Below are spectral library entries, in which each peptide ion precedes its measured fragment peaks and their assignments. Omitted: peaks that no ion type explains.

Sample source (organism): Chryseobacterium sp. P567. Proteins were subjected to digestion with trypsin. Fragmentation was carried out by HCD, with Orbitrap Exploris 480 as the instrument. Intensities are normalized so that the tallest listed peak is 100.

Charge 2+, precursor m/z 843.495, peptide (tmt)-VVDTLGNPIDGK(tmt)
• [230.170, 67.3] whole tag
• [301.243, 24.3] a1+
• [326.171, 2.2] PID internal
• [329.238, 40.3] b1+
• [376.275, 13.5] y1+
• [400.312, 3.4] a2+
• [428.307, 20.9] b2+
• [433.297, 100.0] y2+
• [543.333, 59.9] b3+
• [548.324, 19.4] y3+
• [616.388, 3.0] a4+
• [626.373, 2.4] b4-H2O+
• [644.381, 26.2] b4+
• [661.407, 3.9] y4+
• [729.470, 6.2] a5+
• [739.456, 3.3] b5-H2O+
• [740.454, 3.3] y5-H2O+
• [757.464, 20.9] b5+
• [758.460, 61.3] y5+
• [814.485, 16.7] b6+
• [834.488, 14.1] prec-H2O++
• [834.982, 17.5] prec-NH3++
• [855.475, 2.9] y6-NH3+
• [872.501, 9.7] y6+
• [900.533, 9.6] a7+
• [911.510, 2.1] b7-NH3+
• [928.528, 46.5] b7+
• [1025.581, 5.1] b8+
• [1042.607, 11.4] y8+
• [1138.671, 6.6] b9+
• [1143.655, 23.5] y9+
• [1236.665, 2.5] b10-NH3+
• [1253.692, 29.7] b10+
• [1258.682, 13.8] y10+
• [1310.717, 2.2] b11+
• [1357.751, 16.8] y11+
Estimated confidence: high